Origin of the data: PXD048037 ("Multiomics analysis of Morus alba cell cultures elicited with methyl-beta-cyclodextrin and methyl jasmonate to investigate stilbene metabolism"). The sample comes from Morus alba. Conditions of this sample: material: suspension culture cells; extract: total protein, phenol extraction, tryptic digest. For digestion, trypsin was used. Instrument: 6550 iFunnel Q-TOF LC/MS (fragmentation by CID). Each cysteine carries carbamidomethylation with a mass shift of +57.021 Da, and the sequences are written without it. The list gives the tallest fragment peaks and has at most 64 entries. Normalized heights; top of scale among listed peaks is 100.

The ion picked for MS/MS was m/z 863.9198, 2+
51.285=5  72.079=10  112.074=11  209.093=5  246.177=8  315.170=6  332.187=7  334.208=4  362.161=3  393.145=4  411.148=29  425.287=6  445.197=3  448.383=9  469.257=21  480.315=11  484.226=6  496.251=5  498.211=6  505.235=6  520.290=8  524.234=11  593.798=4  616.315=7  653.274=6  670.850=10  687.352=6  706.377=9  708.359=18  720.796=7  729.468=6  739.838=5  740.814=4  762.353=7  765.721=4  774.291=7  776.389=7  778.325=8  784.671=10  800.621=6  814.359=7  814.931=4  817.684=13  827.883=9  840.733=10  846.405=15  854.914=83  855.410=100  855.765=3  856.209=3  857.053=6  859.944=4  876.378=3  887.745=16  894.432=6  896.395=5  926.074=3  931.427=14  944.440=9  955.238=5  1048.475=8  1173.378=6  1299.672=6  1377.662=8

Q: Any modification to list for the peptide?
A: None.

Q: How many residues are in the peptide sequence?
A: Peptide length = 15 residues.

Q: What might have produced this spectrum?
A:
* QPSDLELEQAFHQGK	0.99

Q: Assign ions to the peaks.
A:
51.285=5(unassigned)  72.079=10(unassigned)  112.074=11(unassigned)  209.093=5(b2-NH3)  246.177=8(unassigned)  315.170=6(y3-NH3)  332.187=7(y3)  334.208=4(unassigned)  362.161=3(unassigned)  393.145=4(unassigned)  411.148=29(b4-NH3)  425.287=6(unassigned)  445.197=3(unassigned)  448.383=9(unassigned)  469.257=21(y4)  480.315=11(unassigned)  484.226=6(int(QAFH))  496.251=5(unassigned)  498.211=6(unassigned)  505.235=6(unassigned)  520.290=8(unassigned)  524.234=11(b5-NH3)  593.798=4(y10^2)  616.315=7(y5)  653.274=6(b6-NH3)  670.850=10(unassigned)  687.352=6(y6)  706.377=9(unassigned)  708.359=18(unassigned)  720.796=7(unassigned)  729.468=6(unassigned)  739.838=5(unassigned)  740.814=4(unassigned)  762.353=7(b13^2)  765.721=4(unassigned)  774.291=7(unassigned)  776.389=7(unassigned)  778.325=8(unassigned)  784.671=10(unassigned)  800.621=6(unassigned)  814.359=7(unassigned)  814.931=4(unassigned)  817.684=13(unassigned)  827.883=9(unassigned)  840.733=10(unassigned)  846.405=15(unassigned)  854.914=83(precursor-H2O^2)  855.410=100(precursor-NH3^2)  855.765=3(unassigned)  856.209=3(unassigned)  857.053=6(unassigned)  859.944=4(unassigned)  876.378=3(unassigned)  887.745=16(unassigned)  894.432=6(b8-H2O)  896.395=5(unassigned)  926.074=3(unassigned)  931.427=14(unassigned)  944.440=9(y8)  955.238=5(unassigned)  1048.475=8(unassigned)  1173.378=6(unassigned)  1299.672=6(y11)  1377.662=8(b12-H2O)

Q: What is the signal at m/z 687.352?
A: mz=687.352; ion=y6; description=the last 6 residues (AFHQGK), charge 1+

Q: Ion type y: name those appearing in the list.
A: y3, y4, y5, y6, y8, y10 and y11.

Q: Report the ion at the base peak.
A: m/z 855.410, ion precursor-NH3^2, the whole peptide after loss of ammonia.